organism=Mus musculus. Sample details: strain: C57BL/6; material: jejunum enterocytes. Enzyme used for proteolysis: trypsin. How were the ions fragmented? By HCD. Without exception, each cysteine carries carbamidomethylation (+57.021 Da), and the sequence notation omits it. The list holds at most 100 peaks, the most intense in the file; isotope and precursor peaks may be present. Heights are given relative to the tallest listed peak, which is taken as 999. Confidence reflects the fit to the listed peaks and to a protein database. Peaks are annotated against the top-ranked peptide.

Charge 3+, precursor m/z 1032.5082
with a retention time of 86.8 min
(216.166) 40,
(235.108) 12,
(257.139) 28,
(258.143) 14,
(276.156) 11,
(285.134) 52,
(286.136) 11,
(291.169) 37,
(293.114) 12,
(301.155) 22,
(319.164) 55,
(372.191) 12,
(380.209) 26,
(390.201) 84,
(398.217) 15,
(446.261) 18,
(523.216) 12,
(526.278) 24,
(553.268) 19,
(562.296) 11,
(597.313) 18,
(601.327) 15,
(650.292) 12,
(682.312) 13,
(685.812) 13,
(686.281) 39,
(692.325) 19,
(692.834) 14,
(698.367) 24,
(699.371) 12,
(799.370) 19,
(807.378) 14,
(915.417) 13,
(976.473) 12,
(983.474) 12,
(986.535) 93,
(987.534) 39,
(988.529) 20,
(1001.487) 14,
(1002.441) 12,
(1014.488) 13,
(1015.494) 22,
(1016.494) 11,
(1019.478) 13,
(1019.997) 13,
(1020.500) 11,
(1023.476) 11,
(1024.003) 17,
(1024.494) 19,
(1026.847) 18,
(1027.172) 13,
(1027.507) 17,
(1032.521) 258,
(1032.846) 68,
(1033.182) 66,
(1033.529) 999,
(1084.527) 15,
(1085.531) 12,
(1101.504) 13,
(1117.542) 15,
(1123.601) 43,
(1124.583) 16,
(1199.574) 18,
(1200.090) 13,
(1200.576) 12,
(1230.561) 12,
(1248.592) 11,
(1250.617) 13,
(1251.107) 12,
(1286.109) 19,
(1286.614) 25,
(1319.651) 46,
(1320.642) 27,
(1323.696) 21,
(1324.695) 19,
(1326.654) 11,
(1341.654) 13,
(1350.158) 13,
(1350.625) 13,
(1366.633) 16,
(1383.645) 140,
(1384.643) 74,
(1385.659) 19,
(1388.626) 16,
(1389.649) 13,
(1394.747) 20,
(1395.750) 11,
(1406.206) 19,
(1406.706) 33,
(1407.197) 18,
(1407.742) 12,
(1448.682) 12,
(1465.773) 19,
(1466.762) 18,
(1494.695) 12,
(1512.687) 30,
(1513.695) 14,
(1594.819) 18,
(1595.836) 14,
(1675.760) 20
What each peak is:
257.139: a2+
258.143: y2-H2O+
276.156: y2+
285.134: b2+
286.136: b2+ 13C
380.209: b3-H2O+
398.217: b3+
446.261: y4+
526.278: b4+
562.296: y10++
597.313: b5+
650.292: b12-H2O++
685.812: b13-H2O++
698.367: b6+
699.371: b6+ 13C
807.378: b15-NH3++
915.417: b8+
986.535: y9+
987.534: y9+ 13C
988.529: y9+ 13C2
1002.441: b9+
1101.504: b10+
1123.601: y10+
1199.574: y23++
1230.561: b11+
1323.696: y12+
1324.695: y12+ 13C
1388.626: b13+
1394.747: y13+
1395.750: y13+ 13C
1406.206: y27++
1406.706: y27++ 13C
1407.197: y27++ 13C2
1465.773: y14+
1594.819: y15+
1595.836: y15+ 13C
Proposed peptide: HFLQATGCSVESALEAASLHPAQMLGLEK - 0.90
Modifications: only the fixed ones; Chemical formula: C134H215N37O43S2; Calculated mass: 3094.5216 Da; Matched intensity: 22%; Backbone bonds with an ion: 18 of 28; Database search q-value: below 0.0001; Neutral mass: 3094.503 Da; Residues the ladder does not order: H1-F2, G7-C8, S12-A13, S18-L19, P21-L25, G26-L27, E28-K29